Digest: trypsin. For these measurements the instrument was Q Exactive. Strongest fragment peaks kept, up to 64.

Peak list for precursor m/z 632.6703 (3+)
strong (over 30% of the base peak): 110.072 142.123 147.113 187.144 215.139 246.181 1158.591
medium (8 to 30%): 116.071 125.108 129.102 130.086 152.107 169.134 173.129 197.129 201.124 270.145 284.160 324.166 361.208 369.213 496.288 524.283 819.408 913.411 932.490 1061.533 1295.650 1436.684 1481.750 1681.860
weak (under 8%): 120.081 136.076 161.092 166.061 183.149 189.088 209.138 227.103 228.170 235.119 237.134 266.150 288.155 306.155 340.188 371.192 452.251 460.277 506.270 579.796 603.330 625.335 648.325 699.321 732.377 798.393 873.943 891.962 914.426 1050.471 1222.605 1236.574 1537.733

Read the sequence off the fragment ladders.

For the precursor at m/z 632.6703 in charge state 3+, the neutral mass is 1894.989 Da.

y ladder from the C-terminus, baseline water + proton = 19.018:
y1 147.113: +128.095 = K
y2 246.181: +99.068 = V
y3 361.208: +115.027 = D
y4 460.277: +99.069 = V
y5 603.330: +143.053 = E(+14.02)
y6 732.377: +129.047 = E
y7 819.408: +87.031 = S
y8 932.490: +113.082 = L/I
y9 1061.533: +129.043 = E
y10 1158.591: +97.058 = P
y11 1295.650: +137.059 = H
y13 1481.750: +186.100 = a gap that could be S + V
y15 1681.860: +200.110 = a gap that could be L/I + S, or T + V
Remaining mass between the last y ion and MH+: 214.14 = a gap that could be L/I + T

Result: [214.14][200.110][186.100]HPELSEE[Methyl]VDVK, incomplete where a mass is shown. Read L as L or I.

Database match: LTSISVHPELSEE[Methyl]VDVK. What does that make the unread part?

214.14 = LT (calculated 214.132)
200.110 = SI (calculated 200.116)
186.100 = SV (calculated 186.100)
The peptide's calculated mass is 1894.989 Da.

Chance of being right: 0.85
Other possibilities: LTSISVHPELSE[Methyl]EVDVK, probability 0.05
Peak identities (best match): 147.11 y1, 246.18 y2, 361.21 y3, 460.28 y4, 603.33 y5, 732.38 y6, 819.41 y7, 932.49 y8, 1061.53 y9, 1158.59 y10, 579.80 y10(2+), 1295.65 y11, 648.33 y11(2+), 1481.75 y13, 1681.86 y15, 891.96 y16(2+), 215.14 b2, 129.10 y1-H2O, 130.09 y1-NH3, 228.17 y2-H2O, 197.13 b2-H2O, 284.16 b3-H2O, 187.14 a2, 161.09 int(TS-CO), 173.13 int(SI-CO), 189.09 int(TS), 201.12 int(SI), 209.14 int(VH-CO), 227.10 int(PE), 235.12 int(HP), 237.13 int(VH), 270.15 int(SIS-H2O), 288.16 int(SIS), 306.16 int(SVH-H2O), 324.17 int(SVH), 340.19 int(PEL), 699.32 int(PELSEE[Methyl]), 110.07 imm. H